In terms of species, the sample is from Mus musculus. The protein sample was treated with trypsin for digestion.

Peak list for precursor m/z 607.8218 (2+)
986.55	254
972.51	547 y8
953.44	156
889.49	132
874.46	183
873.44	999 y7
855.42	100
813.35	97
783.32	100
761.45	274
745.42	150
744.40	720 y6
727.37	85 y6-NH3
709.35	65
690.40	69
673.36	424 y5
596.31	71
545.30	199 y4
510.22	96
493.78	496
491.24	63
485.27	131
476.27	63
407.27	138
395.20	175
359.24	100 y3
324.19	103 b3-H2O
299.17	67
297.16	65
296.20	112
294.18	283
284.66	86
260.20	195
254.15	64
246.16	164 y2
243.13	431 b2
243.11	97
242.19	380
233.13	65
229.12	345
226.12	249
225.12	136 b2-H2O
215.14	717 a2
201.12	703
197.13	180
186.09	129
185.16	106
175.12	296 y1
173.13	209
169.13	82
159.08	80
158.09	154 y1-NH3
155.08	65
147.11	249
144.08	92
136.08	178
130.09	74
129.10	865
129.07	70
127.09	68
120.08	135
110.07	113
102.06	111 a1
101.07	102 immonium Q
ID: ELVEAQE[+57.0215]LAR (confidence 90%)
Elemental formula: C51H87N15O19
Error: -1.0 ppm
Matched intensity: 39%
Bonds covered: 8 of 9
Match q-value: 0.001
From protein: Sarcolemmal membrane-associated protein (Slmap, Q3URD3)
Order taken from the database: E1-L2